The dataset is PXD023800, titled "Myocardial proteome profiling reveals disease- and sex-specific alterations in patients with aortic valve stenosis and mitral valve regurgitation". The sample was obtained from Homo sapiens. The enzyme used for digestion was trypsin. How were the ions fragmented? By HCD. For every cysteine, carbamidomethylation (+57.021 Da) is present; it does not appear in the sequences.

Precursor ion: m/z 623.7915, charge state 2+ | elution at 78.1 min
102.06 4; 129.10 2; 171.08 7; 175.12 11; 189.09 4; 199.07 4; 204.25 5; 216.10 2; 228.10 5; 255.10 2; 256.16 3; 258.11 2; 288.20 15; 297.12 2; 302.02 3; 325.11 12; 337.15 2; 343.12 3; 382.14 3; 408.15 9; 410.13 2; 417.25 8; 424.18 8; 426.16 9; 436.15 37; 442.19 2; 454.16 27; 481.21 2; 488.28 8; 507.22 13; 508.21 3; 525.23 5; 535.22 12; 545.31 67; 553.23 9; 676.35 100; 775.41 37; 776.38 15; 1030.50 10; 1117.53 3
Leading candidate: ESN[Ammonia-loss]GTVMGAELR
Conf.: 70%
Not ruled out: none
Ion assignments:
102.06: a1
175.12: y1
189.09: a2
199.07: b2-18
258.11: GAE internal
288.20: y2
343.12: SN[Ammonia-loss]GT internal
417.25: y3
454.16: b5-18
488.28: y4
545.31: y5
553.23: b6-18
676.35: y6
775.41: y7
1030.50: y10
1117.53: y11